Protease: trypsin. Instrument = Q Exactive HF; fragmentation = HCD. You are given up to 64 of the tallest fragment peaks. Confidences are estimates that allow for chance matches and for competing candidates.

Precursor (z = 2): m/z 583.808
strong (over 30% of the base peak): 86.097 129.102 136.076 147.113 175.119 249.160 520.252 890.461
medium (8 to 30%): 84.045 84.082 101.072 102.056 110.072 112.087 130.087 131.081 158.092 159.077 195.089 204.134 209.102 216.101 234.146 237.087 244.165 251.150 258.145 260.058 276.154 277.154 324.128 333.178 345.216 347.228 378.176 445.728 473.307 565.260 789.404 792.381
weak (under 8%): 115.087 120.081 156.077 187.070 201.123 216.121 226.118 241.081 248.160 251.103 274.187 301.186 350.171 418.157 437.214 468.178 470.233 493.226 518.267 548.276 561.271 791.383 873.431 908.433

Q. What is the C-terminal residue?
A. K (lysine).

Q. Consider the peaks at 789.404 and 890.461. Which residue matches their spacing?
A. The interval measures 101.057 and matches threonine (T), residue mass 101.048.

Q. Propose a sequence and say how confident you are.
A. YITNSDKPTK [secure, 99%]

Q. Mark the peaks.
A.
84.082	imm. K-NH3
86.097	imm. L/I
129.102	y1-H2O
130.087	y1-NH3
136.076	imm. Y
147.113	y1
248.160	y2
249.160	a2
277.154	b2
345.216	y3
418.157	int(TNSD)
437.214	y8-NH3++
445.728	y8++
473.307	y4
561.271	b5-H2O
789.404	y7
873.431	y8-NH3
890.461	y8

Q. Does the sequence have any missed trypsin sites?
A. No missed cleavages.

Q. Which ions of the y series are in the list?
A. y1, y2, y3, y4, y7 and y8.